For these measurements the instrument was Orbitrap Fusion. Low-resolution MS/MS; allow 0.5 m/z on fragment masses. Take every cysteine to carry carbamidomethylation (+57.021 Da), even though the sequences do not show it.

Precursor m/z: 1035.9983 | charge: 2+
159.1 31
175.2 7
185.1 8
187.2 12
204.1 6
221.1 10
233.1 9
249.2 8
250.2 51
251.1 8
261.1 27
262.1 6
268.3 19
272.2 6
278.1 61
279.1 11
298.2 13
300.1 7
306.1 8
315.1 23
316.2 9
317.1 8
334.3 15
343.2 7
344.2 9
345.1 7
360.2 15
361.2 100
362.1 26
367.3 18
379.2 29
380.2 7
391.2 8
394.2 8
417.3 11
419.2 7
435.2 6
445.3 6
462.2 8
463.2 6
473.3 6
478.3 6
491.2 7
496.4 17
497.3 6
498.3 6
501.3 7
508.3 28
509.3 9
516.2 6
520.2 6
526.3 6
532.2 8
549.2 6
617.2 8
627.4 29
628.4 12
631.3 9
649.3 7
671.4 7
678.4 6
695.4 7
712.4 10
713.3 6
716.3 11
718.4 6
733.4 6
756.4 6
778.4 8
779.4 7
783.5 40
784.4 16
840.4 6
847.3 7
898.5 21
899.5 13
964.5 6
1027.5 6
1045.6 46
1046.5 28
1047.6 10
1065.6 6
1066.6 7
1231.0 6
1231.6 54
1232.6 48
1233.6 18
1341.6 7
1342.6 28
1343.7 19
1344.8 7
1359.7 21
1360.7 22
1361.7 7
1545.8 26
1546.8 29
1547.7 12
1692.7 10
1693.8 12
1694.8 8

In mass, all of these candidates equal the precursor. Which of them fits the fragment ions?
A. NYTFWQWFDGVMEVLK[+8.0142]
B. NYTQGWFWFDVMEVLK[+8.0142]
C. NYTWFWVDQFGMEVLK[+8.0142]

Candidate A, NYTFWQWFDGVMEVLK[+8.0142].

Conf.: almost certain
Interpreted peaks:
y2	268.3
y3	367.3
y4	496.4
y5	627.4
y7	783.5
y8	898.5
y9	1045.6
y10	1231.6
y11	1359.7
y12	1545.8
y13	1692.7
b2	278.1
b3	379.2
b4	526.3
b5	712.4
b6	840.4
y4-H2O	478.3
y11-H2O	1341.6
y11-NH3	1342.6
b2-NH3	261.1
b3-H2O	361.2
b4-H2O	508.3
b5-NH3	695.4
a2	250.2
a4	498.3
W immonium	159.1
b3 M+1	380.2
y4 M+1	497.3
y5 M+1	628.4
y7 M+1	784.4
y8 M+1	899.5
y9 M+1	1046.5
y10 M+1	1232.6
y11-NH3 M+1	1343.7
y11 M+1	1360.7
y12 M+1	1546.8
y13 M+1	1693.8